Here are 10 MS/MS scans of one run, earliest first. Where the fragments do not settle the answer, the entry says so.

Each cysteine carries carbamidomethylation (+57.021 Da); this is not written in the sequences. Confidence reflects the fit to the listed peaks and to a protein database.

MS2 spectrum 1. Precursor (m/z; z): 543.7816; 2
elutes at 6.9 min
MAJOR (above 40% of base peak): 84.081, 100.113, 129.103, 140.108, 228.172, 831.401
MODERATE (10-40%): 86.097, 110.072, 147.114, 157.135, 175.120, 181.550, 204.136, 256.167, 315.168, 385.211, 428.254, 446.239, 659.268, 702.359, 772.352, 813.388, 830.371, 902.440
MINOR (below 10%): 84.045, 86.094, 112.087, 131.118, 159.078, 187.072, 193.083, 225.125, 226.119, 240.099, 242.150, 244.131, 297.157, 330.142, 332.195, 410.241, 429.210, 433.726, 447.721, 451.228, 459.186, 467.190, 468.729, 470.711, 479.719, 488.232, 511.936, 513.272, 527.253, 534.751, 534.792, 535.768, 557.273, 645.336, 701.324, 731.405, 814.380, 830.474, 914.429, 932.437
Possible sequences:
1. K[Propionyl]AEGAQNQGK (0.90)
Assigned peaks:
84.045,immonium E-H2O
84.081,immonium K-NH3
129.103,y1-H2O
147.114,y1
157.135,a1
204.136,y2
228.172,a2
256.167,b2
315.168,y3-NH3
332.195,y3
385.211,b3
429.210,y4-NH3
446.239,y4
513.272,b5
557.273,y5-NH3
645.336,y6
702.359,y7
813.388,y8-H2O
814.380,y8-NH3
831.401,y8
902.440,y9

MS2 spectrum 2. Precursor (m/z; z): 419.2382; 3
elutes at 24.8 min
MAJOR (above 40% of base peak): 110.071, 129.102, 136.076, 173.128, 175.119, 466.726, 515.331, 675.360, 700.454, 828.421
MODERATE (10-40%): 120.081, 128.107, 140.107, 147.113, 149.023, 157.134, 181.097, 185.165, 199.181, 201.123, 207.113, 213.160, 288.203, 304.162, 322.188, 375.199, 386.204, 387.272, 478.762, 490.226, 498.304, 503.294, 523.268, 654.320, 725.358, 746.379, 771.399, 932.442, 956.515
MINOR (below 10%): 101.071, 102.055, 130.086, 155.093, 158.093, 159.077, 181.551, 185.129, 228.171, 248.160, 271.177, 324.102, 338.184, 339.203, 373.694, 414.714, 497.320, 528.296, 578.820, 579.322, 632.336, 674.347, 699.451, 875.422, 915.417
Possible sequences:
1. VTVKGPK[Propionyl]GEER (0.90)
Assigned peaks:
102.055,immonium E
158.093,y1-NH3
173.128,a2
175.119,y1
201.123,b2
304.162,y2
339.203,internal-GPK[Propionyl]
386.204,y6++
414.714,y7++
478.762,y8++
490.226,y4
528.296,y9++
578.820,y10++
579.322,y10++ isotope
674.347,y5
771.399,y6
828.421,y7
956.515,y8

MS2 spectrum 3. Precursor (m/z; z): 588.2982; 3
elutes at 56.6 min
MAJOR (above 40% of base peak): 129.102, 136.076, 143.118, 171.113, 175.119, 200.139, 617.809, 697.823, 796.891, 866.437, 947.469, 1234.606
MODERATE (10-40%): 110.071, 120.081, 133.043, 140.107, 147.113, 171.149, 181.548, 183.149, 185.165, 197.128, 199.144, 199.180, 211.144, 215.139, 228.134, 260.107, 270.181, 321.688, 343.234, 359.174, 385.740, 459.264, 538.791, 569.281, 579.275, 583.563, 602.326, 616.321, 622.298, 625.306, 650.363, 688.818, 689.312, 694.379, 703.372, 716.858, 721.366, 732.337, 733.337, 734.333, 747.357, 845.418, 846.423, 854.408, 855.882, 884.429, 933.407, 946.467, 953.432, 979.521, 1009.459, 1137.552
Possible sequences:
1. AVVVCPKDEDYK[Propionyl]QR (0.60)
2. AVVVCPK[Propionyl]DEDYKQR (0.10)
Localization is not certain.
Assigned peaks, taking the likeliest candidate:
133.043,immonium C(cam)
136.076,immonium Y
143.118,a2
171.113,b2
171.149,internal-VV-CO
175.119,y1
199.144,internal-VV
260.107,internal-VC
270.181,b3
359.174,internal-VVC
569.281,y8++
617.809,y9++
650.363,y4
688.818,y10-H2O++
689.312,y10-NH3++
697.823,y10++
747.357,y11++
796.891,y12++
846.423,y13++
1009.459,y7
1137.552,y8
1234.606,y9

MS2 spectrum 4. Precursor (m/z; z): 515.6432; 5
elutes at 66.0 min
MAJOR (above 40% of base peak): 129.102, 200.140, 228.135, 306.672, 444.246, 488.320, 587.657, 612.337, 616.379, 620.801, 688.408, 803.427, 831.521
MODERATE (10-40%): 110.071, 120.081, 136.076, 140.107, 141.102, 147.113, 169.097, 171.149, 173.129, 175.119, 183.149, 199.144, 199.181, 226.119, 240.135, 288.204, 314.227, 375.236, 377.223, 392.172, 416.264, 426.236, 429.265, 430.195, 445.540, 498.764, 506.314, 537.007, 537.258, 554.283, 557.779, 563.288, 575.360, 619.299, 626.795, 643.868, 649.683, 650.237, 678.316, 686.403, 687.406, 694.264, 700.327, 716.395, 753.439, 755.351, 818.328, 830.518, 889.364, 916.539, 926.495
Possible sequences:
1. ADKDYHFKVDN[Deamidated]DENEHQLSLR (0.98)
Assigned peaks:
110.071,immonium H
120.081,immonium F
136.076,immonium Y
175.119,y1
288.204,y2
375.236,y3
377.223,y6++
430.195,b4
445.540,b11+++
488.320,y4
498.764,y8++
554.283,y9-H2O++
563.288,y9++
616.379,y5
620.801,y10++
678.316,y11++
753.439,y6

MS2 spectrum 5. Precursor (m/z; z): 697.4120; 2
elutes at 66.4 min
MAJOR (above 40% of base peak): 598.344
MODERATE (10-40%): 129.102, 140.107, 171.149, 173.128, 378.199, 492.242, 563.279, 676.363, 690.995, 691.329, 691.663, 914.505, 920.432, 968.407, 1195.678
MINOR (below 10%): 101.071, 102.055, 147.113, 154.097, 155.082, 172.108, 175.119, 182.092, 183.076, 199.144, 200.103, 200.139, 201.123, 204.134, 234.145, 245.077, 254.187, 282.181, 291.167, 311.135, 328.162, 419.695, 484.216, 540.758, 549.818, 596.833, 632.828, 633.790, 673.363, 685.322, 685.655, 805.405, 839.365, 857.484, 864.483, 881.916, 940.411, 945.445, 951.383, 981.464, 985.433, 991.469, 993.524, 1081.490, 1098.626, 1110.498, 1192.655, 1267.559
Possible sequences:
1. VVPK[Propionyl]GK[Propionyl]GEQIAR (0.90)
Assigned peaks:
101.071,immonium Q
102.055,immonium E
171.149,a2
175.119,y1
199.144,b2
549.818,y9++
598.344,y10++
673.363,y6
857.484,y7
914.505,y8
1098.626,y9
1195.678,y10

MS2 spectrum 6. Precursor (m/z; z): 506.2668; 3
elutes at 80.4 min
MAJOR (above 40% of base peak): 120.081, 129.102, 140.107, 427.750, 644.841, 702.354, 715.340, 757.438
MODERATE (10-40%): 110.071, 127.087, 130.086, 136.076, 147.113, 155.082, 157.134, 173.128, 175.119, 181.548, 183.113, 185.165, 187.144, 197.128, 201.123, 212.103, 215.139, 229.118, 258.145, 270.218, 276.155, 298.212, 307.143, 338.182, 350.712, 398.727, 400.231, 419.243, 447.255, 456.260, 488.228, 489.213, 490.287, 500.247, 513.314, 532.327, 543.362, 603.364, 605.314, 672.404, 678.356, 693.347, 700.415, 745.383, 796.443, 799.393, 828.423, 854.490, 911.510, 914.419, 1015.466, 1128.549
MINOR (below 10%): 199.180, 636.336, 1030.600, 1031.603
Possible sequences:
1. LDLRDDK[Propionyl]DTIEK (0.85)
Assigned peaks:
129.102,y1-H2O
130.086,y1-NH3
147.113,y1
201.123,a2
229.118,b2
258.145,y2-H2O
276.155,y2
490.287,y4
500.247,internal-DLRD
605.314,y5
644.841,y10++
693.347,y11-H2O++
702.354,y11++
1128.549,b9

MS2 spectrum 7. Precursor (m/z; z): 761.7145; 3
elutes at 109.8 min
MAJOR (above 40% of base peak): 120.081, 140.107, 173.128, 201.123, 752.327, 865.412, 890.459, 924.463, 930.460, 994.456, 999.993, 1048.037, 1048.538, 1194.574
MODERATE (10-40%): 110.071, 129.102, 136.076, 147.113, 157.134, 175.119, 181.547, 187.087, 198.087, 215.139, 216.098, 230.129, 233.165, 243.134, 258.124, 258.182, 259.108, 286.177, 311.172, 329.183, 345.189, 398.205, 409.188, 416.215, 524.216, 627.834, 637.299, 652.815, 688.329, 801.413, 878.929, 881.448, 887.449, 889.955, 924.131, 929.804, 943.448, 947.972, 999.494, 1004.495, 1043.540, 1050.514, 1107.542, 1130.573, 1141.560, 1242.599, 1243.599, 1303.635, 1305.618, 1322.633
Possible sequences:
1. K[Propionyl]TLEEEAK[Propionyl]THEAQIQEMR (0.40)
Assigned peaks:
110.071,immonium H
157.134,a1
175.119,y1
258.182,a2
286.177,b2
329.183,b5++
999.494,y16++
1004.495,y8
1141.560,y9
1242.599,y10
1243.599,y10 isotope

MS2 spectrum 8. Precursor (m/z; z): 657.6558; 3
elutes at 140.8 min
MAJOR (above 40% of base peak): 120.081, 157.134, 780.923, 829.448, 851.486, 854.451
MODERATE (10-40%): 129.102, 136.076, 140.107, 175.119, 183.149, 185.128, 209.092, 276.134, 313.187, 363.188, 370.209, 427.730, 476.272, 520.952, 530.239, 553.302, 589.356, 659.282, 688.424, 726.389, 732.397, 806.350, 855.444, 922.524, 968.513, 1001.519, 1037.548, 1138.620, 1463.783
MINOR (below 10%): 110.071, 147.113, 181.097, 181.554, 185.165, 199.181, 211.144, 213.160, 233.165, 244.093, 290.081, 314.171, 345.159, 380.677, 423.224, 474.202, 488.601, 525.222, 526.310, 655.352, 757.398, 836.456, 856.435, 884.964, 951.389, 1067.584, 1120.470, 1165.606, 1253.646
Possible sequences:
1. GQK[Propionyl]CEFQDAYVLLSEK (0.90)
Assigned peaks:
120.081,immonium F
129.102,y1-H2O
136.076,immonium Y
147.113,y1
363.188,y3
370.209,b3
474.202,internal-K[Propionyl]CE
476.272,y4
525.222,b8++
530.239,b4
589.356,y5
659.282,b5
688.424,y6
806.350,b6
851.486,y7
922.524,y8
1037.548,y9
1120.470,b9
1165.606,y10

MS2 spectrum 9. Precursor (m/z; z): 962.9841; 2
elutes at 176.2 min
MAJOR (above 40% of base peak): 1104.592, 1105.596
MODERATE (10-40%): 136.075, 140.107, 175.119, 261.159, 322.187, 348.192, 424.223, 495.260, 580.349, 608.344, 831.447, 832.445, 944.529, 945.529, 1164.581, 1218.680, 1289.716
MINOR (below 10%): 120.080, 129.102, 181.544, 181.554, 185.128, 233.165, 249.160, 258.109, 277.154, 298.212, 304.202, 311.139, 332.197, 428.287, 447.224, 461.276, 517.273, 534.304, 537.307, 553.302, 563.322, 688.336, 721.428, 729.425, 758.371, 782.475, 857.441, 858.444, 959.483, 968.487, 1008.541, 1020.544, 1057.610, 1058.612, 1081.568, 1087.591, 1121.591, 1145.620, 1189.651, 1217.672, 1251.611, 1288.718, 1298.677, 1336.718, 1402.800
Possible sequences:
1. K[Propionyl]FDLNSPWEAFPVYR (0.40)
Assigned peaks:
120.080,immonium F
136.075,immonium Y
175.119,y1
304.202,a2
332.197,b2
447.224,b3
517.273,y4-NH3
534.304,y4
1164.581,y9
1251.611,y10

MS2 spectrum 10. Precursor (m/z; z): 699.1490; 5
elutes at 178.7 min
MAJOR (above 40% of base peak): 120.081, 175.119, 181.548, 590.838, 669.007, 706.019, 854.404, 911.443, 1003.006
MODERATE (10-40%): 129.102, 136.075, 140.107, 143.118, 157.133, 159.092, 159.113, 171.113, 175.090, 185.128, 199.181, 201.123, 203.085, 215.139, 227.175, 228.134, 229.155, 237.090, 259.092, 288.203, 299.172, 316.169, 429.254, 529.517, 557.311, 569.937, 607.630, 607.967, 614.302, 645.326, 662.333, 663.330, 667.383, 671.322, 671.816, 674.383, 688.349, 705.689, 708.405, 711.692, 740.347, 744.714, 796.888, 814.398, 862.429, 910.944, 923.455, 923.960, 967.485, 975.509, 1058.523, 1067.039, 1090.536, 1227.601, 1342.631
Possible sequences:
1. MALIQMGSVEEAVQALIDLHN[Deamidated]HDLGENHHLR (0.99)
Assigned peaks:
143.118,internal-AV-CO
157.133,internal-AL-CO
171.113,internal-AV
175.090,a2
175.119,y1
185.128,internal-AL
199.181,internal-LI-CO
203.085,b2
227.175,internal-LI
228.134,internal-VQ
259.092,internal-EE
288.203,y2
299.172,internal-AVQ
316.169,b3
429.254,b4
557.311,b5
569.937,y14+++
607.630,y15+++
607.967,y15+++ isotope
614.302,y10++
645.326,y16+++
669.007,y17+++
671.322,b6-NH3
671.816,y11++
688.349,b6
711.692,y18+++
740.347,y12++
744.714,y19+++
796.888,y13++
814.398,b8-H2O
854.404,y14++
862.429,y7
910.944,y15++
911.443,y15++ isotope
967.485,y16++
975.509,y8
1003.006,y17++
1058.523,y18-NH3++
1067.039,y18++
1090.536,y9
1227.601,y10
1342.631,y11

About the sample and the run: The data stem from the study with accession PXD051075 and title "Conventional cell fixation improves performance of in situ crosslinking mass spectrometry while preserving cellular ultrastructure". The study's record names Escherichia coli and Homo sapiens. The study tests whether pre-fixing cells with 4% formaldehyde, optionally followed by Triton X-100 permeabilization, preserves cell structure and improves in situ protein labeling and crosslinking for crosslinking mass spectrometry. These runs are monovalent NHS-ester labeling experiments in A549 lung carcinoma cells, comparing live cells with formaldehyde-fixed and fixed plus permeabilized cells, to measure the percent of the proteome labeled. The sample: strain: A549; material: cells; treatment: no fixation; dose: 1 mM labeling reagent; time: 30 min labeling; medium: Ham's F-12K with 10% FBS. The protein sample was treated with trypsin for digestion. These are HCD spectra acquired on Orbitrap Eclipse.